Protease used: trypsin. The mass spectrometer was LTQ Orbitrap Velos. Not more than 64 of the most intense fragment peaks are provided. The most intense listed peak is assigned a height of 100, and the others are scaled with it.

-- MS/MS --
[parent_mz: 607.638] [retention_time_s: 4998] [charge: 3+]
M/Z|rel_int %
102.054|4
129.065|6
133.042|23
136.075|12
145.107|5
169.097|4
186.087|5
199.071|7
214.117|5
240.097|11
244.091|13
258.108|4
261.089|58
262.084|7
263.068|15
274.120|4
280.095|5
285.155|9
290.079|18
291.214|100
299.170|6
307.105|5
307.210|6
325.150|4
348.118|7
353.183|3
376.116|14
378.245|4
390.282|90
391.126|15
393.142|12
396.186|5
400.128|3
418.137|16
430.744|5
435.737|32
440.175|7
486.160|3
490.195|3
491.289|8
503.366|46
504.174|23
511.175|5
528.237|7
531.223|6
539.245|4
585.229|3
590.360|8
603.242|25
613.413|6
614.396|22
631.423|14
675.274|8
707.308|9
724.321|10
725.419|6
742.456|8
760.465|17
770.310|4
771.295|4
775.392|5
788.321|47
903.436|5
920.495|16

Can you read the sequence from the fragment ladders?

Charge 3+ and m/z 607.638 put the neutral mass of the precursor at 1819.892 Da.

y ladder, starting at 19.018 for water plus a proton, read from the C-terminus:
y1 291.214: +272.196 = K(+144.10)
y2 390.282: +99.068 = V
y3 503.366: +113.084 = L/I
y4 631.423: +128.057 = Q
y5 760.465: +129.042 = E
y6 920.495: +160.030 = C(+57.02)
MH+ minus the last y ion: 900.40 = an unresolved gap

Beginning at a proton (1.007), read the b ions from the N-terminus:
b2 261.089: +260.082 = a gap that may be E + M (this step gives no order)
b3 376.116: +115.027 = D
b4 504.174: +128.058 = Q
b5 603.242: +99.068 = V
b7 788.321: +185.079 = a gap that may be A + N, or G + Q (this step gives no order)

Given the precursor mass, the b ion at 788.321 and the y ion at 920.495 break bonds that are 113.09 apart: L/I

The steps fix (260.082 Da)DQV(185.079 Da)LC(cam)EQLVK(itraq4), where a mass stands for residues that they leave open. Leu and Ile weigh the same, so both are written L.

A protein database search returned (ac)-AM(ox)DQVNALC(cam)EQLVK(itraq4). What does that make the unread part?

260.082: (ac)-AM(ox), 260.083 by calculation
185.079: NA, 185.080 by calculation
Whole peptide: calculated 1819.893 Da, measured 1819.892.

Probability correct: 0.99
Interpreted peaks: y1 = 291.214; y2 = 390.282; y3 = 503.366; y4 = 631.423; y5 = 760.465; y6 = 920.495; b2 = 261.089; b3 = 376.116; b4 = 504.174; b5 = 603.242; b7 = 788.321; y4-H2O = 613.413; y4-NH3 = 614.396; y5-H2O = 742.456; b4-CH4SO = 440.175; b4-H2O = 486.160; b5-CH4SO = 539.245; b5-H2O = 585.229; b7-CH4SO = 724.321; b7-H2O = 770.310; b7-NH3 = 771.295; a3 = 348.118; internal-NA = 186.087; internal-VN = 214.117; internal-EQ-H2O = 240.097; internal-DQ = 244.091; internal-EQ = 258.108; internal-C(cam)E-CO = 262.084; internal-M(ox)D = 263.068; internal-LC(cam) = 274.120; internal-VNA = 285.155; internal-C(cam)E = 290.079; internal-NAL = 299.170; internal-M(ox)DQ = 391.126; internal-C(cam)EQ-H2O = 400.128; internal-C(cam)EQ = 418.137; internal-M(ox)DQV = 490.195; internal-LC(cam)EQ = 531.223; imm. E = 102.054; imm. C(cam) = 133.042; intact tag = 145.107